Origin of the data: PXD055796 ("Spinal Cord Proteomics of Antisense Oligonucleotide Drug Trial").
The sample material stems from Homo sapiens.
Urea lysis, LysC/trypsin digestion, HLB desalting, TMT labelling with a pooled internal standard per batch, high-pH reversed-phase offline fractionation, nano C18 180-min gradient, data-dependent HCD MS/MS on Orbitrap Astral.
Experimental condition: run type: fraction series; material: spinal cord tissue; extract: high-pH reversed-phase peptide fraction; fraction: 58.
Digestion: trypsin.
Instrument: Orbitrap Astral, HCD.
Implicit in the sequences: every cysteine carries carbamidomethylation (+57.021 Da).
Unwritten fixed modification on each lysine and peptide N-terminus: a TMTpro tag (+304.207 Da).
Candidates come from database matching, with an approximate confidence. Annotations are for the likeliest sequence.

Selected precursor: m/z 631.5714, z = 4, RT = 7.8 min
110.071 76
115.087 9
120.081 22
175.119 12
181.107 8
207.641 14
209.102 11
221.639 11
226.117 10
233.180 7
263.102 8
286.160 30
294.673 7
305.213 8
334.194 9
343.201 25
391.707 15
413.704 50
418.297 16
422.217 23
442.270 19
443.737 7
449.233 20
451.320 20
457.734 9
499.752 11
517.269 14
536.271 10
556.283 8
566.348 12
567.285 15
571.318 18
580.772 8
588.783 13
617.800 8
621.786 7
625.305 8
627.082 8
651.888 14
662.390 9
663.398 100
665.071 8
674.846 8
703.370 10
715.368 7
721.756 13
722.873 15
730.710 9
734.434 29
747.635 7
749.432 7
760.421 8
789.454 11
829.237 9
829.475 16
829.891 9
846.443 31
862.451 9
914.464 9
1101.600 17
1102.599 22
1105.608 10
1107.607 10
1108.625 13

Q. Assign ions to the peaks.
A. 451.320 [y1+] | 566.348 [y2+] | 663.398 [y3+] | 734.434 [y4+] | 442.270 [b1+] | 221.639 [b1++] | 571.318 [b2+] | 286.160 [b2++] | 422.217 [b4++] | 914.464 [b5+] | 457.734 [b5++] | 588.783 [b7++] | 722.873 [y10-H2O++] | 413.704 [b4-NH3++] | 181.107 [int HA-CO] | 209.102 [int HA] | 263.102 [int FD] | 110.071 [imm(H)] | 120.081 [imm(F)] | 305.213 [cleaved tag]

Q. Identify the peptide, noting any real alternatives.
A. HER[Deamidated]DAFDTLFDHAPDK (prob. 90%)

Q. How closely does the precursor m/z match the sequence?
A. From the calculated m/z, 631.5745, an error of -4.8 ppm follows.

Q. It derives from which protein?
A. Alpha-parvin (PARVA, Q9NVD7), residues 245 to 260.

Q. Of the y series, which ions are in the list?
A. y1, y2, y3 and y4.

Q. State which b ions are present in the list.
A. b1, b2, b4, b5 and b7.